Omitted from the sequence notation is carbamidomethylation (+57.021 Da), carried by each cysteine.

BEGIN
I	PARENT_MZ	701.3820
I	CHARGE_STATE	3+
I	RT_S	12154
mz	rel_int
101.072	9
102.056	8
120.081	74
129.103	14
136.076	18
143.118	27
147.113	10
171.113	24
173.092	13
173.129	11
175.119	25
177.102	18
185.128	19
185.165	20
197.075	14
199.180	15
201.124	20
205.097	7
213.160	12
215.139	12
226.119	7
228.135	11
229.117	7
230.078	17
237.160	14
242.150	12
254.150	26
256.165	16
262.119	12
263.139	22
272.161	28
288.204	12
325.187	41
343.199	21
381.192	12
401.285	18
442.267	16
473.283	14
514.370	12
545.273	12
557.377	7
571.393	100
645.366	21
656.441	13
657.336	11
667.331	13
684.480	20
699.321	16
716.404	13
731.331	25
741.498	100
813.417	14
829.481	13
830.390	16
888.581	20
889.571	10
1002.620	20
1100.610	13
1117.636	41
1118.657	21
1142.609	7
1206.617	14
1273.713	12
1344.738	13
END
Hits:
  GLTAVSN[+0.9840]NAGVDNFGLGLLLR - 55%
  GLTAVSNN[+0.9840]AGVDNFGLGLLLR - 45%
Source protein: Succinyl-CoA:3-ketoacid coenzyme A transferase 1, mitochondrial (OXCT1, P55809)
Organism: Homo sapiens
Interpreted peaks, taking the likeliest candidate:
| m/z | ion |
|---|---|
| 120.08 | immonium F |
| 143.12 | a2+ |
| 171.11 | b2+ |
| 173.09 | internal TA |
| 175.12 | y1+ |
| 177.10 | internal FG-CO |
| 205.10 | internal FG |
| 215.14 | internal LT |
| 228.14 | internal AGV |
| 230.08 | internal N[+0.9840]N |
| 254.15 | b3-H2O+ |
| 262.12 | internal NF |
| 272.16 | b3+ |
| 288.20 | y2+ |
| 325.19 | b4-H2O+ |
| 343.20 | b4+ |
| 401.29 | y3+ |
| 442.27 | b5+ |
| 514.37 | y4+ |
| 571.39 | y5+ |
| 684.48 | y6+ |
| 741.50 | y7+ |
| 1002.62 | y9+ |
| 1100.61 | y10-NH3+ |
| 1117.64 | y10+ |
| 1273.71 | y12+ |

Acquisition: Sample organism: Homo sapiens. Sample details: material: prostate tissue, FFPE radical prostatectomy; extract: whole cell protein extract, FASP digest; method: super-SILAC spike-in, SAX fractionation, Q Exactive. Digestion protease: trypsin. Fragmentation technique: HCD.